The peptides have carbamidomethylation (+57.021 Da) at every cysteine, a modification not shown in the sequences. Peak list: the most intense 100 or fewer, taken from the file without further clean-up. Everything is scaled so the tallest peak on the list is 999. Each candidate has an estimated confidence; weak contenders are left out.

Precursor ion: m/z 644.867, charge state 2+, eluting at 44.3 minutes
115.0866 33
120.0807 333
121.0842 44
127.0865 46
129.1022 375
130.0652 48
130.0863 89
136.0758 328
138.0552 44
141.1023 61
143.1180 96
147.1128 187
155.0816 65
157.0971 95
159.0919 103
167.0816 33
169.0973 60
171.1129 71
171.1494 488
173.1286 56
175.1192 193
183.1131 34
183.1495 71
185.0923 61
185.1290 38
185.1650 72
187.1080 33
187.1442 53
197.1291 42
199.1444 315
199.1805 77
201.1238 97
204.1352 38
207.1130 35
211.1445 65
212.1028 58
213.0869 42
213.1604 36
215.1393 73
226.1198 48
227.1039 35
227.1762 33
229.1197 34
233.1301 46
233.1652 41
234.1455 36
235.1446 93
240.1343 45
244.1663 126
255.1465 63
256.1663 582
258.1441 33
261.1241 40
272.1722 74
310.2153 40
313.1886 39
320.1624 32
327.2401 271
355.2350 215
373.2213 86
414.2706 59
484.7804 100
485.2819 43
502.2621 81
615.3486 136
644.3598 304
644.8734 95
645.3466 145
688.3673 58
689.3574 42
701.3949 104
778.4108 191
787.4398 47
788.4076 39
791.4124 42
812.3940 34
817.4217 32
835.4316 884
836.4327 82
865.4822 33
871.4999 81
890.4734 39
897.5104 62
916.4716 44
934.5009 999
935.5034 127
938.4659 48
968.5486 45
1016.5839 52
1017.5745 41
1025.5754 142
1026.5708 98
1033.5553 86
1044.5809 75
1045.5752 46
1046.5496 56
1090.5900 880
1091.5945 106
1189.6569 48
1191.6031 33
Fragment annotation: y1 +R (175.1192), y2 +P (272.1722), y3 +T (373.2213), y4 +E (502.2621), y5 +I (615.3486), y6 +Y (778.4108), y7 +G (835.4316), y8 +V (934.5009), y10 +GV (1090.5900), y11 +V (1189.6569), b2 +VV (199.1444), b3 +G (256.1663), b4 +V (355.2350), y2-NH3 (255.1465), y7-H2O (817.4217), a2 (171.1494), a4 (327.2401), internal VG-CO (129.1022), internal VG (157.0971), internal GVVG (313.1886), internal VGY (320.1624), imm(Y) (136.0758), y7 isotope (836.4327), y8 isotope (935.5034), y10 isotope (1091.5945)
Proposed sequence: VVGVVGYIETPR
Reliability: almost certain
PTMs: none
Formula: C59H97N15O17
Theoretical neutral mass: 1287.7187 Da
Bond coverage: 11 of 11
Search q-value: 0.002
Observed mass: 1287.719 Da
Residues whose order the peaks leave open: none

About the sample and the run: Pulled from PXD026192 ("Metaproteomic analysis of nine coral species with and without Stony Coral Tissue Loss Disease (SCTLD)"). Digested with trypsin. Data acquired on Orbitrap Fusion Lumos.